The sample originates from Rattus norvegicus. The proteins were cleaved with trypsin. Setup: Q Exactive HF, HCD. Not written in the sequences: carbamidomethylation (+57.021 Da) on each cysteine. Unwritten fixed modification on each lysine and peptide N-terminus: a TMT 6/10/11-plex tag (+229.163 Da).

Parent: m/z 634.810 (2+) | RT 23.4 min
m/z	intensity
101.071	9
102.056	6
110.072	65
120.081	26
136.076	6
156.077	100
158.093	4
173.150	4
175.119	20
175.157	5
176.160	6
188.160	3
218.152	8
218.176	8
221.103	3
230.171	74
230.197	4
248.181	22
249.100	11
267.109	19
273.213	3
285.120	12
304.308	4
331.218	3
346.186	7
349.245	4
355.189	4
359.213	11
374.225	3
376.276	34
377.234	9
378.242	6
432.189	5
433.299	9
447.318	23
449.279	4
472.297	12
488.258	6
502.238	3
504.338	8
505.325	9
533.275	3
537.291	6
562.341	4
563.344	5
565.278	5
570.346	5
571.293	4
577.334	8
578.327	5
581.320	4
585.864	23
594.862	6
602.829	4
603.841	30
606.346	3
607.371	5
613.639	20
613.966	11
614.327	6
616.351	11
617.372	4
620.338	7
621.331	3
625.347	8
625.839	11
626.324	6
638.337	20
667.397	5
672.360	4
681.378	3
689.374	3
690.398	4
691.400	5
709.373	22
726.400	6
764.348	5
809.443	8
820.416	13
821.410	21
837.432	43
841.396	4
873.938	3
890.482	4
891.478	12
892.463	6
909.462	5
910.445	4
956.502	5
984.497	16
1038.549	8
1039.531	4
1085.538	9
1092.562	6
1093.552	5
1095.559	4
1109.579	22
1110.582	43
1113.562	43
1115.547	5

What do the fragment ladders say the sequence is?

A precursor at m/z 634.810 with charge 2+ means a neutral mass of 1267.605 Da.

The y series goes from the C-terminus, and its starting value is water plus a proton (19.018):
y1 156.077: +137.059 = H
y2 285.120: +129.043 = E
y3 432.189: +147.069 = F
Spacing between the final y ion and MH+: 836.42 = residues left unassigned

b series (read from the N-terminus; start 1.007, a proton):
b2 374.225: +373.218 = possibly G + S, after taking off the terminal +229.16
b3 537.291: +163.066 = Y
b4 638.337: +101.046 = T
b5 709.373: +71.036 = A
b6 837.432: +128.059 = Q
b7 984.497: +147.065 = F
(MH+ - H2O) less the final b ion: 266.11 = possibly E + H

These steps get as far as [gap 373.218]YTAQFEH, leaving the gaps open.

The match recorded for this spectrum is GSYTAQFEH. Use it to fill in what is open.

Gap 373.218 -> [+229.1629]-GS (373.216)
Its calculated mass is 1267.604 Da, and the precursor gives 1267.605.

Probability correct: 0.99
Annotation: 101.071 Q immonium, 102.056 E immonium, 110.072 H immonium, 120.081 F immonium, 136.076 Y immonium, 156.077 y1, 230.171 tag ion, 267.109 y2-H2O, 285.120 y2, 374.225 b2, 432.189 y3, 537.291 b3, 638.337 b4, 681.378 a5, 709.373 b5, 809.443 a6, 837.432 b6, 956.502 a7, 984.497 b7